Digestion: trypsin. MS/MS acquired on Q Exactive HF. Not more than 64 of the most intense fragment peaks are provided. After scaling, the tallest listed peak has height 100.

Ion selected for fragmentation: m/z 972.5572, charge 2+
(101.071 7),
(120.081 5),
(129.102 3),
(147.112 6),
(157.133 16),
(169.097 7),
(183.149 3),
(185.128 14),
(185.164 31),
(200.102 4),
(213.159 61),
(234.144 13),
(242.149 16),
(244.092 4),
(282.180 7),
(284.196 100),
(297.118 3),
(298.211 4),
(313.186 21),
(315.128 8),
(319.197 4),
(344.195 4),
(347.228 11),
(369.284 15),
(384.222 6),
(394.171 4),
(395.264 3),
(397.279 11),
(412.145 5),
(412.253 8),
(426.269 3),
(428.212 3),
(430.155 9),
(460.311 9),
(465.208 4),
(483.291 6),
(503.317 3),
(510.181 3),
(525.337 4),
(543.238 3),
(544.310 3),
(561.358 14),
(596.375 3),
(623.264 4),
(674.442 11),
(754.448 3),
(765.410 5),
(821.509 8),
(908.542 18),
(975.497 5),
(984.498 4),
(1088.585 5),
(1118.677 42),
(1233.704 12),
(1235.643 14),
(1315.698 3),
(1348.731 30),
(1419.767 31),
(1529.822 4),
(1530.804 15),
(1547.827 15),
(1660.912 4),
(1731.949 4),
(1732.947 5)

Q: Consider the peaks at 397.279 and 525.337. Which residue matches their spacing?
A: The residue mass of glutamine (Q) is 128.059, which matches the gap of 128.058.

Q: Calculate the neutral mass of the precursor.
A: In daltons, 1943.100, from (m/z − 1.00728) × 2.

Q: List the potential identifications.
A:
1) VIAIQADDPISFLTLLSK | 99%

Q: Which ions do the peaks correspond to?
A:
101.071  Q immonium
120.081  F immonium
129.102  y1-H2O
147.112  y1
157.133  int IA-CO
185.128  int IA
185.164  a2
200.102  int QA
213.159  b2
234.144  y2
242.149  int IQ
284.196  b3
298.211  int IAI
313.186  int AIQ
347.228  y3
369.284  a4
384.222  int AIQA
397.279  b4
426.269  int IAIQ
428.212  int IQAD
430.155  int QADD
460.311  y4
525.337  b5
561.358  y5
596.375  b6
674.442  y6
765.410  y14-H2O^2+
821.509  y7
908.542  y8
1118.677  y10
1233.704  y11
1348.731  y12
1419.767  y13
1529.822  y14-H2O
1530.804  y14-NH3
1547.827  y14
1660.912  y15
1731.949  y16
1732.947  y16 iso1
Probably mixed in: ENAPAIIFIDEIDAIATK (2+), giving b2 244.092, b3 315.128, y3 319.197, y5 503.317, y9 975.497, y10 1088.585, y11 1235.643